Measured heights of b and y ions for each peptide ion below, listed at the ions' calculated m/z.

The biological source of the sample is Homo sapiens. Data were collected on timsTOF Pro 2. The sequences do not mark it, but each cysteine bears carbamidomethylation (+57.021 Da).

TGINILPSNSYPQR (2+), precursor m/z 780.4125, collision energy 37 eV
272.160 (56) b3
386.203 (38) b4
400.230 (28) y3
499.287 (71) b5
563.294 (44) y4
612.372 (55) b6
650.326 (34) y5
709.424 (4) b7
851.401 (44) y7
910.499 (47) b9
948.453 (100) y8
1061.537 (30) y9
1160.595 (24) b11
1174.621 (31) y10
1288.664 (30) y11

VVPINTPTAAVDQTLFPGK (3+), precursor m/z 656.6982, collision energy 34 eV
301.187 (52) y3
448.255 (98) y4
523.324 (32) b5
561.340 (58) y5
624.372 (92) b6
662.387 (51) y6
790.446 (7) y7
885.475 (73) y17++
905.473 (100) y8
964.546 (71) b10
1004.541 (59) y9
1063.615 (33) b11
1075.578 (47) y10
1344.716 (22) y13

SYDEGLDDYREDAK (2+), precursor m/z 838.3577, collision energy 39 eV
495.172 (100) b4
552.194 (72) b5
665.278 (91) b6
780.305 (71) b7
781.384 (73) y6
895.332 (43) b8
1011.438 (96) y8
1310.586 (44) y11
1425.613 (18) y12

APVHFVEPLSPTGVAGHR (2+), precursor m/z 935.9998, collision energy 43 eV
405.224 (100) b4
440.236 (70) y4
552.293 (17) b5
596.326 (51) y6
651.361 (96) b6
780.404 (51) b7
794.427 (37) y8
881.459 (68) y9
1091.596 (36) y11
1319.707 (32) y13

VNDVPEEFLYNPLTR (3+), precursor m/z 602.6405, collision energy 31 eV
276.167 (66) y2
329.146 (36) b3
389.251 (64) y3
428.214 (94) b4
486.303 (59) y4
525.267 (35) b5
600.346 (70) y5
654.309 (37) b6
739.388 (78) y12++
763.410 (100) y6
783.352 (59) b7
853.923 (58) y14++
876.494 (40) y7
930.420 (54) b8
1023.562 (45) y8

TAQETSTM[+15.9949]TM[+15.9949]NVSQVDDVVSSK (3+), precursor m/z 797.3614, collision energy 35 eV
321.177 (57) y3
420.245 (76) y4
430.193 (68) b4
519.314 (24) y5
531.241 (55) b5
532.267 (100) y10++
581.801 (42) y11++
618.273 (36) b6
634.341 (30) y6
719.321 (37) b7
749.368 (12) y7
762.864 (56) y14++
848.436 (74) y8
866.356 (39) b8
886.906 (54) y16++
930.422 (69) y17++
967.404 (40) b9
976.495 (45) y9
980.946 (45) y18++
1045.467 (53) y19++
1063.527 (37) y10
1114.439 (28) b10
1228.482 (23) b11
1276.638 (18) y12

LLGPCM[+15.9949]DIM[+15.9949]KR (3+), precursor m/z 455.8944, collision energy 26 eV
284.197 (66) b3
450.249 (48) y3
493.217 (60) y7++
541.280 (32) b5
541.743 (74) y8++
563.333 (60) y4
570.254 (91) y9++
626.796 (100) y10++
678.360 (97) y5
825.396 (51) y6
985.426 (41) y7

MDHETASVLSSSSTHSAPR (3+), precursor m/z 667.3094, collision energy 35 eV
378.193 (70) y7++
384.134 (81) b3
430.241 (41) y4
436.184 (62) b8++
508.741 (48) y10++
513.176 (31) b4
565.283 (50) y11++
567.300 (37) y5
614.818 (27) y12++
658.334 (100) y13++
666.790 (45) b13++
668.347 (60) y6
685.261 (23) b6
717.314 (12) b14++
744.376 (82) y15++
755.379 (38) y7
772.293 (26) b7
808.897 (64) y16++
829.360 (58) b16++
842.411 (47) y8
871.361 (33) b8
877.427 (34) y17++
913.405 (41) b18++
929.444 (34) y9
984.445 (32) b9
1016.476 (36) y10
1129.560 (34) y11

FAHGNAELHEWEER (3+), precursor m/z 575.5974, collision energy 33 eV
304.162 (36) y2
356.172 (41) b3
413.193 (21) b4
433.204 (34) y3
443.196 (100) y6++
489.233 (47) b9++
499.738 (75) y7++
527.236 (26) b5
553.754 (28) b10++
564.259 (36) y8++
598.273 (25) b6
599.778 (33) y9++
619.283 (99) y4
685.310 (78) y11++
711.315 (25) b12++
727.316 (66) b7
748.326 (91) y5
753.840 (37) y12++
840.400 (32) b8
885.385 (22) y6
998.469 (29) y7